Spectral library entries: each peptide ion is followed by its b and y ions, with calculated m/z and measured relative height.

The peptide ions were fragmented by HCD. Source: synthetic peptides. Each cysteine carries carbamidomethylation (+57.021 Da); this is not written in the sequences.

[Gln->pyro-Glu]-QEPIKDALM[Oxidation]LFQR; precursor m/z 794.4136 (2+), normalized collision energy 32
175.119	230	y1
241.082	40	b2
303.178	170	y2
338.135	729	b3
450.246	270	y3
451.219	120	b4
513.252	30	b9^2
563.330	260	y4
569.308	759	y9^2
579.314	40	b5
625.850	50	y10^2
674.376	759	y11^2
694.341	460	b6
710.365	230	y5
765.378	140	b7
823.449	250	y6
878.462	70	b8
894.487	460	y7
1009.514	999	y8
1025.497	30	b9
1137.609	390	y9
1250.693	60	y10
1347.745	20	y11
1413.708	10	b12

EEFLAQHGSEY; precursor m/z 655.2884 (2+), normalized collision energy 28
182.081	999	y1
259.092	959	b2
311.124	40	y2
396.170	20	y7^2
398.156	10	y3
406.161	380	b3
452.712	50	y8^2
455.177	10	y4
500.230	10	b9^2
519.245	40	b4
526.246	90	y9^2
590.282	20	b5
592.236	619	y5
718.341	10	b6
720.295	140	y6
791.332	979	y7
855.400	30	b7
904.416	410	y8
912.421	20	b8
999.453	70	b9
1051.484	410	y9
1180.527	20	y10

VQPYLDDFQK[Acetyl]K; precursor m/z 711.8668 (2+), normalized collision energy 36
147.113	140	y1
228.134	879	b2
317.218	929	y2
325.187	20	b3
445.277	280	y3
592.345	709	y4
598.303	240	y9^2
707.372	549	y5
822.399	749	y6
935.483	989	y7
1098.547	579	y8
1195.599	999	y9

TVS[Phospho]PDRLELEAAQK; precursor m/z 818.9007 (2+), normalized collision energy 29
147.113	300	y1
201.123	70	b2
275.171	240	y2
346.208	130	y3
417.246	310	y4
546.288	110	y5
635.344	999	y11^2
646.300	130	b11^2
659.372	150	y6
681.819	110	b12^2
718.843	240	y12^2
788.415	110	y7
901.499	90	y8
978.429	110	b8
1057.600	110	y9
1220.556	140	b10
1291.593	110	b11
1362.630	230	b12
1490.689	90	b13

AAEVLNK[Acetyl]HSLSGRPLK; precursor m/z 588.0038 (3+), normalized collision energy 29
143.081	310	b2
147.113	40	y1
272.124	250	b3
357.250	30	y3
371.193	60	b4
484.277	10	b5
497.793	80	y9^2
570.372	30	y5
582.846	120	y10^2
639.867	450	y11^2
657.404	100	y6
696.410	999	y12^2
745.944	759	y13^2
770.488	30	y7
810.465	869	y14^2
845.984	140	y15^2
857.520	100	y8
994.579	90	y9
1164.685	10	y10

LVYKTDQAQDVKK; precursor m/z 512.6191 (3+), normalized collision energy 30
147.113	80	y1
213.160	200	b2
275.208	70	y2
344.703	30	y6^2
374.276	80	y3
489.303	80	y4
516.770	40	y9^2
580.817	120	y10^2
617.362	100	y5
662.349	999	y11^2
688.399	70	y6
711.883	320	y12^2
816.457	50	y7
848.451	40	b7
931.484	40	y8
1032.532	180	y9